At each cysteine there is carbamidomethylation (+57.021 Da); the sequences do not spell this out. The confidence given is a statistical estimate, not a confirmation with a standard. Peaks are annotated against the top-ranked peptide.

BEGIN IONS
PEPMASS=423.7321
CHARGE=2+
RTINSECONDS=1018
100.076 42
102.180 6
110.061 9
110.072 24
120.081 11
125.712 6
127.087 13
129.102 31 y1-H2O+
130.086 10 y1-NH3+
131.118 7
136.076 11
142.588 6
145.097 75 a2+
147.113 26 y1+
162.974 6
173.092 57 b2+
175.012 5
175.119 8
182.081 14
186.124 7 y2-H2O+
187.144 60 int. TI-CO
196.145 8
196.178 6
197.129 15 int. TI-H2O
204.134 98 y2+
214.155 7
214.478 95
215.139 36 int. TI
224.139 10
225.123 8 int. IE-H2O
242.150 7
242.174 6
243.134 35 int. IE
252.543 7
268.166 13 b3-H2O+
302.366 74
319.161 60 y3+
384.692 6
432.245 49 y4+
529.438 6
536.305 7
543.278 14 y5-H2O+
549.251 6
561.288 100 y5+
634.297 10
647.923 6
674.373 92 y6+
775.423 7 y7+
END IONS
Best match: ATIEIDGK
Confidence: high, 99%
Precursor error: +0.2 ppm
Share of listed intensity explained: 65%
Bonds covered: 7 of 7
Order not shown by the fragments: none

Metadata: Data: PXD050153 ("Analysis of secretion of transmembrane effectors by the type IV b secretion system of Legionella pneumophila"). Species: Legionella pneumophila. Enzymatic digestion was performed using trypsin. How were the spectra acquired? On Q Exactive, using HCD.